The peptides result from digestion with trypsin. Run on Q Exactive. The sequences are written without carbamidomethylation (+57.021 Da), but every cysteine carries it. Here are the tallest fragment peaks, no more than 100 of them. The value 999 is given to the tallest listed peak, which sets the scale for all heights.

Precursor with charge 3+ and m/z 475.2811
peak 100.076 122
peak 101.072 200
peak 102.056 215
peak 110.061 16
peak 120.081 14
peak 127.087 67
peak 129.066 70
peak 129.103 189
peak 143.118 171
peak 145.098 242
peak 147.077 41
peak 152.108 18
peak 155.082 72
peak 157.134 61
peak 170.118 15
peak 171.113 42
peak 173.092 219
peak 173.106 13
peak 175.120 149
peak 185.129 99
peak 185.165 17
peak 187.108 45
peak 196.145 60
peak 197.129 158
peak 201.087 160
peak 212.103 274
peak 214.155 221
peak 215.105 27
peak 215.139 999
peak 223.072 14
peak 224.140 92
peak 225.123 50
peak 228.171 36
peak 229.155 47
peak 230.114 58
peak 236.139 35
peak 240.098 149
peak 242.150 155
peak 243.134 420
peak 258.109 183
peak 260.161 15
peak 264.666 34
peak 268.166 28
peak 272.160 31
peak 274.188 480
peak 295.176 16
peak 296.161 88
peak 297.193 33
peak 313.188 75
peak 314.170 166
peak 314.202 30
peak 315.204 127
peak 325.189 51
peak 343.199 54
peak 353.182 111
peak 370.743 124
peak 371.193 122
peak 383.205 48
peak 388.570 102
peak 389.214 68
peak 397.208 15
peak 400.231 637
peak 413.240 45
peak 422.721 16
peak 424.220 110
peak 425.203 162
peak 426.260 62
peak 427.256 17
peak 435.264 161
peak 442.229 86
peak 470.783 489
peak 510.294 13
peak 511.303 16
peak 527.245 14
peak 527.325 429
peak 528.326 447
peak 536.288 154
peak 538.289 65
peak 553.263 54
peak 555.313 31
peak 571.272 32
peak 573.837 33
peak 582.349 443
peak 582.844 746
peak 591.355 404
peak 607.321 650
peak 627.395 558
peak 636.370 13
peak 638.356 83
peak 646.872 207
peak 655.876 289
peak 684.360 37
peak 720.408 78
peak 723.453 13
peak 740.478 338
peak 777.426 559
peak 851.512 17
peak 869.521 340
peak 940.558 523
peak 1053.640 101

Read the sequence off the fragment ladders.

A precursor at m/z 475.2811 with charge 3+ means a neutral mass of 1422.821 Da.

The y ions, taken from the C-terminus, build up from water plus a proton (19.018):
y1 175.120: +156.102 = R
y3 400.231: +225.111 = a gap (could be P + Q, in either order)
y4 528.326: +128.095 = K
y5 627.395: +99.069 = V
y6 740.478: +113.083 = L/I
y7 869.521: +129.043 = E
y8 940.558: +71.037 = A
y9 1053.640: +113.082 = L/I
Mass difference, last y ion to MH+: 370.19 = a gap, not read here

b series | from N-terminus | start H+ (1.007):
b2 243.134: +242.127 = a gap (could be E + L/I, or K + N, in either order)
b3 371.193: +128.059 = Q
b5 555.313: +184.120 = a gap (could be A + L/I, in either order)
b6 684.360: +129.047 = E

Putting the steps together: [242.127 Da]QLAELVK[225.111 Da]R. This is not a full sequence. L stands for leucine or isoleucine, which have the same mass.

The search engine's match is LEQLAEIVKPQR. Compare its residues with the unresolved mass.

242.127: LE, 242.127 by calculation
225.111: PQ, 225.111 by calculation
Its calculated mass is 1422.819 Da, and the precursor gives 1422.821.

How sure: secure, 99%
Peak annotations: 101.072 (imm. Q), 102.056 (imm. E), 157.134 (internal LA-CO), 173.092 (internal AE-CO), 175.120 (y1), 185.129 (internal LA), 201.087 (internal AE), 214.155 (internal QL-CO), 215.139 (a2), 225.123 (b2-H2O), 228.171 (internal VK), 230.114 (internal EQ-CO), 240.098 (internal EQ-H2O), 242.150 (internal QL), 243.134 (b2), 258.109 (internal EQ), 264.666 (y4++), 296.161 (internal LAE-H2O), 313.188 (internal QLA), 314.170 (internal LAE), 314.202 (y5++), 343.199 (a3), 353.182 (b3-H2O), 370.743 (y6++), 371.193 (b3), 383.205 (y3-NH3), 400.231 (y3), 413.240 (internal AEIV), 426.260 (y7-H2O++), 427.256 (internal LAEI), 435.264 (y7++), 442.229 (internal EQLA), 470.783 (y8++), 511.303 (y4-NH3), 527.325 (y9++), 528.326 (y4), 538.289 (b5-NH3), 555.313 (b5), 582.349 (y10-H2O++), 582.844 (y10-NH3++), 591.355 (y10++), 627.395 (y5), 646.872 (y11-H2O++), 655.876 (y11++), 684.360 (b6), 723.453 (y6-NH3), 740.478 (y6), 851.512 (y7-H2O), 869.521 (y7), 940.558 (y8), 1053.640 (y9)